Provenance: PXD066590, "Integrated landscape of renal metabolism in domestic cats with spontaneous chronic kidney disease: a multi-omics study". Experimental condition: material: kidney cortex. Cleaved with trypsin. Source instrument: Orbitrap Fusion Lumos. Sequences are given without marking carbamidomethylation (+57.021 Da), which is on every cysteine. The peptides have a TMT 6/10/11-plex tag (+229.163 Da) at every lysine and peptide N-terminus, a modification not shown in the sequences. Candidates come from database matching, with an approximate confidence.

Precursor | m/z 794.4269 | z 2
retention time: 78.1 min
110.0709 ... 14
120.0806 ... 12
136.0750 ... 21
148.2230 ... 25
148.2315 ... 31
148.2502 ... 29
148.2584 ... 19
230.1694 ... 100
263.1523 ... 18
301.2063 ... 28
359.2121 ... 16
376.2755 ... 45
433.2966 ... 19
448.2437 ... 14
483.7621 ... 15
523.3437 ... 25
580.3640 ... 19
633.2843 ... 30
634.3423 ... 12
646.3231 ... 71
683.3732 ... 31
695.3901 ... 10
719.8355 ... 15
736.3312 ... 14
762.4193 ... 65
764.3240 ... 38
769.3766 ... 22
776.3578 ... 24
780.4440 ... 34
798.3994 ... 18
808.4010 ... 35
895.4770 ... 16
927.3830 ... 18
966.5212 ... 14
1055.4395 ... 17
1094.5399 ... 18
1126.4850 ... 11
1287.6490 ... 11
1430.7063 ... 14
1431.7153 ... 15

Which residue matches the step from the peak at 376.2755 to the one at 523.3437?
For a gap of 147.0682, the match is phenylalanine (F), with residue mass 147.0684.

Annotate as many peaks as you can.
376.2755	y1+
523.3437	y2+
780.4440	y4+
895.4770	y5+
448.2437	y5++
1287.6490	y9+
301.2063	b1+
808.4010	b6+
120.0806	immonium F
230.1694	whole tag

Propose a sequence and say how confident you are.
- AFSTGN(+0.98)QEFK, 0.98

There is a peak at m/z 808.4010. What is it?
Assignment for m/z 808.4010: b6+, i.e. the first 6 residues (AFSTGN), charge 1+.

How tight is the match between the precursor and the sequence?
Computed m/z 794.4246, giving +2.9 ppm error.